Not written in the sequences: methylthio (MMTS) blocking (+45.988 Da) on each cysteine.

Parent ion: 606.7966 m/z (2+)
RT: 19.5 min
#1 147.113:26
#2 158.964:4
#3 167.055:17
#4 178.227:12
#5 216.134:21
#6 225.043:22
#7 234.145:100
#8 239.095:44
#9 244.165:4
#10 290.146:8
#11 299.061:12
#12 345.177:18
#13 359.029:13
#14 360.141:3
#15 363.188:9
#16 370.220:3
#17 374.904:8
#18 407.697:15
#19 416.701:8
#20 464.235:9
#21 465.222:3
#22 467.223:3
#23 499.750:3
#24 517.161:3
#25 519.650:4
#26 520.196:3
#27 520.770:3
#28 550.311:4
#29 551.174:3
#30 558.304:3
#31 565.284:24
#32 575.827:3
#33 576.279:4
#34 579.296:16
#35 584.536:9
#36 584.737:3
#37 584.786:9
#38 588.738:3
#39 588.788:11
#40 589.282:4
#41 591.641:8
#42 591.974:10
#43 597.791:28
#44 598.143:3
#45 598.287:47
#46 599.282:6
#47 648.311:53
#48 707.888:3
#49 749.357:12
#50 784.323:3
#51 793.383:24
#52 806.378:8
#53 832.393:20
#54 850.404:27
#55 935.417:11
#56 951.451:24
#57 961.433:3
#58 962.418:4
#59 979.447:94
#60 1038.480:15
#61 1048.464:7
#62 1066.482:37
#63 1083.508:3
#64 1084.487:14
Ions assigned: y1 147.113; y2-H2O 216.134; y2 234.145; y3-H2O 345.177; y3 363.188; b3 370.220; b7-H2O++ 416.701; y4 464.235; y5 565.284; precursor-H2O++ 597.791; precursor-NH3++ 598.287; b5 648.311; b6 749.357; b7-H2O 832.393; b7 850.404; a8 951.451; b8-H2O 961.433; b8-NH3 962.418; b8 979.447; y9-H2O 1038.480; b9-H2O 1048.464; b9 1066.482
Proposed sequence: RVNYDTTESK, 0.99
Modified residues: none
Chemical formula: C50H81N15O20
Calculated monoisotopic mass: 1211.5782 Da
Protein: U1 small nuclear ribonucleoprotein 70 kDa (Snrnp70, Q62376)
Protein positions: 109-118

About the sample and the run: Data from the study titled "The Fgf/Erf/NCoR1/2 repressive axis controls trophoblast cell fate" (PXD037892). Organism: Mus musculus. Experimental condition: strain: TSGFP trophoblast stem cell line; material: trophoblast stem cells; genotype: Tbl1x-3xFlag overexpression; treatment: PD0325901; dose: 3 µM; extract: anti-FLAG co-immunoprecipitation of nuclear extract, on-bead digest; method: Orbitrap Fusion Lumos. The sample was digested using trypsin. The data were collected using HCD fragmentation.